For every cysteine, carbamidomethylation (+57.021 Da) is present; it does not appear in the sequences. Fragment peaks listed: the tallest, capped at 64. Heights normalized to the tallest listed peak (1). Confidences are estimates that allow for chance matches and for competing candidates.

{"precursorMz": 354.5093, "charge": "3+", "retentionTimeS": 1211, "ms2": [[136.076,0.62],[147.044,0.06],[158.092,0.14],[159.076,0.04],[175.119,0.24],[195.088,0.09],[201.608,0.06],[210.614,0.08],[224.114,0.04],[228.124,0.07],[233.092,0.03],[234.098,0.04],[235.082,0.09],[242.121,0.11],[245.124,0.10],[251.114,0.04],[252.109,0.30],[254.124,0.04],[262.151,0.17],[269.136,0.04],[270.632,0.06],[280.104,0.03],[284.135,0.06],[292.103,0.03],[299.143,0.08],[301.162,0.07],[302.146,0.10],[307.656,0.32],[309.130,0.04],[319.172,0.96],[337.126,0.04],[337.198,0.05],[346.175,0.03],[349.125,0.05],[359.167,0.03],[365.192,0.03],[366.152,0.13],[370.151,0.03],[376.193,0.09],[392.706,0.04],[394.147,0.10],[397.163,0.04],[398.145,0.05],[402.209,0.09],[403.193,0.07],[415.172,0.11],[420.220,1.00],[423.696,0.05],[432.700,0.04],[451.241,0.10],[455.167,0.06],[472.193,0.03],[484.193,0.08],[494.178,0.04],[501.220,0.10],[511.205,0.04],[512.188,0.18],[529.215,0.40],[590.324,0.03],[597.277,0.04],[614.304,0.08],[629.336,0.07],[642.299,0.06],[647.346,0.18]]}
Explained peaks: 175.119 is y1; 262.151 is y2; 319.172 is y3; 420.220 is y4; 210.614 is y4(2+); 590.324 is y6; 647.346 is y7; 392.706 is y8(2+); 415.172 is b3; 472.193 is b4; 529.215 is b5; 642.299 is b6; 158.092 is y1-17; 245.124 is y2-17; 301.162 is y3-18; 302.146 is y3-17; 402.209 is y4-18; 403.193 is y4-17; 201.608 is y4-18(2+); 629.336 is y7-18; 397.163 is b3-18; 398.145 is b3-17; 455.167 is b4-17; 511.205 is b5-18; 512.188 is b5-17; 501.220 is a5; 614.304 is a6; 159.076 is int. TG; 195.088 is int. HG; 224.114 is int. NH-28; 252.109 is int. NH; 309.130 is int. NHG; 365.192 is int. HGGI; 366.152 is int. NHGG; 136.076 is immonium Y
Sequence: YNHGGITGSR
Chance of being right: 0.99
Modified residues: none
Calculated monoisotopic mass: 1060.5050 Da
Error: +1.0 ppm
Explained intensity: 76%
Taxon: Homo sapiens

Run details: Origin (species): Homo sapiens. Experimental condition: clinical group: histologically normal; time: fetal; material: gut; extract: basic reversed-phase peptide fractionation; method: basic reversed-phase fractionation, LTQ Orbitrap Elite; fraction: 19. MS2 fragmentation method: HCD.